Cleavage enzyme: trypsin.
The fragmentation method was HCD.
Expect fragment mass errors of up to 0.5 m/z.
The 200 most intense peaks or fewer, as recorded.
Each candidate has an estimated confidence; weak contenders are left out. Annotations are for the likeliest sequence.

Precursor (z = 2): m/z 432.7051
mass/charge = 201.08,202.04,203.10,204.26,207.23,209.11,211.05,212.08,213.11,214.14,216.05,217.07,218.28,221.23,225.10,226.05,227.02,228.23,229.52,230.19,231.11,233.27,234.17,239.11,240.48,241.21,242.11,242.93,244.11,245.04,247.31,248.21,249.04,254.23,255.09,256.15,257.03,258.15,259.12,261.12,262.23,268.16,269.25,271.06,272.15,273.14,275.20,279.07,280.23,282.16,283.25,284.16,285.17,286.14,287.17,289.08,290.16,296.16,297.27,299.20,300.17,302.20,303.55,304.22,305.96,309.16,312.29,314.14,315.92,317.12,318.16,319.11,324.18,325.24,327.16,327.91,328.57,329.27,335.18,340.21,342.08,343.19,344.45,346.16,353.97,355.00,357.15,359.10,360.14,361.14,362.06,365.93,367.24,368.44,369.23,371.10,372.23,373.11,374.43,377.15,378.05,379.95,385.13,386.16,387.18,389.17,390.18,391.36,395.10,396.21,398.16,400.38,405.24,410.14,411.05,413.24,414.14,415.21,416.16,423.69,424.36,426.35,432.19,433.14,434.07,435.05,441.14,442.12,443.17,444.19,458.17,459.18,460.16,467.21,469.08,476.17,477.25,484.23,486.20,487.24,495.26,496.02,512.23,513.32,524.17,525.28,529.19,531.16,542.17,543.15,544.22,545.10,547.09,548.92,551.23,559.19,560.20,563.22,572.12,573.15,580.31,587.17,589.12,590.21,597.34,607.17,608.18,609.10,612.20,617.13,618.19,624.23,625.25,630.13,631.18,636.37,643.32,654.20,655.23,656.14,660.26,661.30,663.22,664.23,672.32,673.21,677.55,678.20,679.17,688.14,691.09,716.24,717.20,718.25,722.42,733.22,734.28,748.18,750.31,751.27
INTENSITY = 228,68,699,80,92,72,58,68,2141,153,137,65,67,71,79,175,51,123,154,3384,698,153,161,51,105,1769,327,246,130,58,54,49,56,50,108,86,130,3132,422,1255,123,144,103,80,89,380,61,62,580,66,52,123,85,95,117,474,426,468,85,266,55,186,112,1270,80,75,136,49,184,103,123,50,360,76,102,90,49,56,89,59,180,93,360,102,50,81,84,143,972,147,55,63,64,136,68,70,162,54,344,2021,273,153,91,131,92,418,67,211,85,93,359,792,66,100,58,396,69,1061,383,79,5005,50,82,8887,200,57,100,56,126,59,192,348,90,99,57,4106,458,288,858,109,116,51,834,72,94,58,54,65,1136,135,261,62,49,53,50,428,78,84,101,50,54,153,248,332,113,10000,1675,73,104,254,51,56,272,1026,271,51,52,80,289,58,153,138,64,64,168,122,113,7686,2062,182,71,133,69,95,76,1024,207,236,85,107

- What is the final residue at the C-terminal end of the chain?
  Arginine, symbol R.

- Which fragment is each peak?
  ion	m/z
y3	377.15
y4	476.17
y5	607.17
y5^2+	304.22
y6	678.20
b2	258.15
b3	389.17
y2-17	273.14
y3-17	360.14
y4-17	459.18
y5-18	589.12
y5-17	590.21
a2	230.19
y3-17 iso1	361.14
y3 iso1	378.05
b3 iso1	390.18
y4-17 iso1	460.16
y4 iso1	477.25
y5 iso1	608.18
y6 iso1	679.17

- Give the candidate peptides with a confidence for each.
  WAMVSDR
Probability: 0.99